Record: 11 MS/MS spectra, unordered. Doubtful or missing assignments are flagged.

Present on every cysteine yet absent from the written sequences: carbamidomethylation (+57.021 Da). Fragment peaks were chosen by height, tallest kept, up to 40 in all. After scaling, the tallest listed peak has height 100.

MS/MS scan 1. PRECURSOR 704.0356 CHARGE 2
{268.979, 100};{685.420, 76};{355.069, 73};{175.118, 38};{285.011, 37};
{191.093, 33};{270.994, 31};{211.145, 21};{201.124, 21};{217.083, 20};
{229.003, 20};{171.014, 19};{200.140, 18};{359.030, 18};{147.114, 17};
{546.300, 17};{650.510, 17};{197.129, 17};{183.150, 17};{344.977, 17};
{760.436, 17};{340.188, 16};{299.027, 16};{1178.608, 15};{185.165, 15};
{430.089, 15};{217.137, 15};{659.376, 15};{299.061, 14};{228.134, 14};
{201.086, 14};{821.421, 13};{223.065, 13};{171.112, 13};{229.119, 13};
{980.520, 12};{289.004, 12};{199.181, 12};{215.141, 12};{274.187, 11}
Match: none found

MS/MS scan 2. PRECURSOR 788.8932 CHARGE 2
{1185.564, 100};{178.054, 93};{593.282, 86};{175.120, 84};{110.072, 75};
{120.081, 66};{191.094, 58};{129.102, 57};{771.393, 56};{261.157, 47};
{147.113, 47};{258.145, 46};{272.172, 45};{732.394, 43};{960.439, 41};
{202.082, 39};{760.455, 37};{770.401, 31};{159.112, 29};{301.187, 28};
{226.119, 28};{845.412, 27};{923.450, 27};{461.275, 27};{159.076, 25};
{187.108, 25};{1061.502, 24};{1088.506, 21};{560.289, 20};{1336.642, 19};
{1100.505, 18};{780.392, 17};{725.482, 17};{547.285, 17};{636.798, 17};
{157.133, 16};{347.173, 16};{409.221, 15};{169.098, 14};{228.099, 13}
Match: not identified

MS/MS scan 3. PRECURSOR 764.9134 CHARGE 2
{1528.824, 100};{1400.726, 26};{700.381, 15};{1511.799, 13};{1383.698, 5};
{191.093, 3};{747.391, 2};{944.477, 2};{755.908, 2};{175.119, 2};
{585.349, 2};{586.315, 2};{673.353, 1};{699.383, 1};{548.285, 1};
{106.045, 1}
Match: not identified

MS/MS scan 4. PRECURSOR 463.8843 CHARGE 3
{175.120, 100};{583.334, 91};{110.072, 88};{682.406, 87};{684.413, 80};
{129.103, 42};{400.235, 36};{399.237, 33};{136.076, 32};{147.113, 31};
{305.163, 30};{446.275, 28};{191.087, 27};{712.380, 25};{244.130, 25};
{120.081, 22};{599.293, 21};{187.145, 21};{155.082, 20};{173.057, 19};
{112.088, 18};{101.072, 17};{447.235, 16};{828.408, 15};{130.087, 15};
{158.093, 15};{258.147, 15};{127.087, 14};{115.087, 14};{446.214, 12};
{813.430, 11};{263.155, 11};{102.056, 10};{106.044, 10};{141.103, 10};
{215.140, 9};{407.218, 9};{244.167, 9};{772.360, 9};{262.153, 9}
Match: DGDGAYEGGPRPAK
Match confidence: 60%
Annotated peaks: 102.056 immonium E, 112.088 immonium R-NH3, 129.103 y1-H2O, 130.087 y1-NH3, 136.076 immonium Y, 147.113 y1, 173.057 b2, 682.406 y7

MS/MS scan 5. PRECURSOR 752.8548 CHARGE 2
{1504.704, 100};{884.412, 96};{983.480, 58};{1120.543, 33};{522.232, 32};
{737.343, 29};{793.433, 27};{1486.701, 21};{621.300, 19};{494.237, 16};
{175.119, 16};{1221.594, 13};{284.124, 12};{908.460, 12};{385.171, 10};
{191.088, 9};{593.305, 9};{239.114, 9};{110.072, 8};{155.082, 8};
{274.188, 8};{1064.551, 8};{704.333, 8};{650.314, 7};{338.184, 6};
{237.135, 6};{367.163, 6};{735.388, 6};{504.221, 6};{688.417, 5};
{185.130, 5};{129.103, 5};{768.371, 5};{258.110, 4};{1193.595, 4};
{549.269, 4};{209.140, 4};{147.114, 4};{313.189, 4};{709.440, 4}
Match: unidentified

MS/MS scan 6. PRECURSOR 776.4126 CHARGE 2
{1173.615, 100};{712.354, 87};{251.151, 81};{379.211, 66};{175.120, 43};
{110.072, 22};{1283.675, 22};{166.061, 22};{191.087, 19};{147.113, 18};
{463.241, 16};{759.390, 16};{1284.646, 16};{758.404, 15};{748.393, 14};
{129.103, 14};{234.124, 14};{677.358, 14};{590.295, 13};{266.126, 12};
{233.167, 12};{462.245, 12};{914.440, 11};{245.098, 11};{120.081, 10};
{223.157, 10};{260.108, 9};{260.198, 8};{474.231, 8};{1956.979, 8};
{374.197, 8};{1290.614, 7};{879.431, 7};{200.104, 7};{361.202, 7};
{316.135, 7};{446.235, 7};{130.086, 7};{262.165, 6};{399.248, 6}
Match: unknown

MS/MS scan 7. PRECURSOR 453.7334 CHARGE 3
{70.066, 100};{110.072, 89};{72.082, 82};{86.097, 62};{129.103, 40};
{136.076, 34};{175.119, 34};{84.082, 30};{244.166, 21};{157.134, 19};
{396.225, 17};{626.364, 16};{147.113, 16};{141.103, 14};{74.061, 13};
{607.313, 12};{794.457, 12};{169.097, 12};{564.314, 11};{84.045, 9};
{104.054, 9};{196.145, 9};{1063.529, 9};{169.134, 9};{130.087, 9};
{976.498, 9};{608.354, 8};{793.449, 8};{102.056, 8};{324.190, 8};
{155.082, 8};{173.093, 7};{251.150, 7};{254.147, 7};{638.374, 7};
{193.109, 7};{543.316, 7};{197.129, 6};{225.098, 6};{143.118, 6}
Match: no confident match

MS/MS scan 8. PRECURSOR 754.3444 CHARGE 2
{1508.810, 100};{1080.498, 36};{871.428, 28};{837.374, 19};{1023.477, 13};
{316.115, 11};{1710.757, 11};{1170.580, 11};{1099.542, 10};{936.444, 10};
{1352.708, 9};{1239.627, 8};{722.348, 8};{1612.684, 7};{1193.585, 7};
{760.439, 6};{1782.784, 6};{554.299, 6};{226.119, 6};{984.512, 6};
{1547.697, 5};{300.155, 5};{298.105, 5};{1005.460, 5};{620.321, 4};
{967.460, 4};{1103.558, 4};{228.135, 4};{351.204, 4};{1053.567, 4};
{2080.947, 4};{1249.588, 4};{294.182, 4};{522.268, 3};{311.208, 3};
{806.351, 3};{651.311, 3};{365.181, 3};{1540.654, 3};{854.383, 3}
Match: DSGQRNDLEAGM[Oxidation]AK
Match confidence: 35%
Annotated peaks: 365.181 y3, 722.348 precursor-CH4SO^2+

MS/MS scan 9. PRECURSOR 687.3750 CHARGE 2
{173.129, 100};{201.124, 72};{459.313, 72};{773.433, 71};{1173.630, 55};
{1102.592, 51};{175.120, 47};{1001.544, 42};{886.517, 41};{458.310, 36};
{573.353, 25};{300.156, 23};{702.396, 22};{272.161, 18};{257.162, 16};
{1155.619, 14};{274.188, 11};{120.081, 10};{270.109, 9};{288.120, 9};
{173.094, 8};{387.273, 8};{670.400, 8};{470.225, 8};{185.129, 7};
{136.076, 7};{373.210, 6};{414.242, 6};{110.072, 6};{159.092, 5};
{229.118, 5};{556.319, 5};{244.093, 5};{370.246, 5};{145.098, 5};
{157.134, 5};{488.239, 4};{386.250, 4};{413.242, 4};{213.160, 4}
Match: unidentified

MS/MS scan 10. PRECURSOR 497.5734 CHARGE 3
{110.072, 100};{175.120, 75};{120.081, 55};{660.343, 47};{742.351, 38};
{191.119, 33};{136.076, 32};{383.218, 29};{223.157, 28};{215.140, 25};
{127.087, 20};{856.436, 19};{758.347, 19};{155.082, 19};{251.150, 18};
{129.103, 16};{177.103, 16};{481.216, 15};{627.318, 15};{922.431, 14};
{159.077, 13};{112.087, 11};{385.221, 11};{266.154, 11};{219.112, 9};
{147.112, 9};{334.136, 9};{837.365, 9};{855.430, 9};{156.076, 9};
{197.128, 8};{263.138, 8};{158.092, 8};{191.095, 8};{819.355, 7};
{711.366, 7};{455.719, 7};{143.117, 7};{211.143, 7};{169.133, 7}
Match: VYCVGGELHATER
Match confidence: 25%
Annotated peaks: 110.072 immonium H, 112.087 immonium R-NH3, 136.076 immonium Y, 158.092 y1-NH3, 175.120 y1, 263.138 b2, 855.430 y7

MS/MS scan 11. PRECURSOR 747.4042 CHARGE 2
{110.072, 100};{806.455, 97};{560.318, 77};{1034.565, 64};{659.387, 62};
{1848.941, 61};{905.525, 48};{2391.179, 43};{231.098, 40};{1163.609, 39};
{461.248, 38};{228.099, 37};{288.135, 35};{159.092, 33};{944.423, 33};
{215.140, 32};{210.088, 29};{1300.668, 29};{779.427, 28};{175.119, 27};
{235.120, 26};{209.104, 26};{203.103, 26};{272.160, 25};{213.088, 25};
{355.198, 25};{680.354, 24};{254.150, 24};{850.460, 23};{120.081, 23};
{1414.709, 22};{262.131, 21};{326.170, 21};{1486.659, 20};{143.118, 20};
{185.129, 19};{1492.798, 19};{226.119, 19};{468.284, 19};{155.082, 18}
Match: not identified

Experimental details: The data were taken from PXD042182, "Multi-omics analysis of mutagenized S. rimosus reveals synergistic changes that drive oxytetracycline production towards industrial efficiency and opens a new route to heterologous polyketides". The sample derives from Streptomyces rimosus subsp. rimosus. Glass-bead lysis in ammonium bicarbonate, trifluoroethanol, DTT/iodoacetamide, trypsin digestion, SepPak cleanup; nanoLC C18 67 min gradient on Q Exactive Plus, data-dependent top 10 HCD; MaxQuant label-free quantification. The protein sample was treated with trypsin for digestion. Note that fragments of known charge are reported as if singly charged.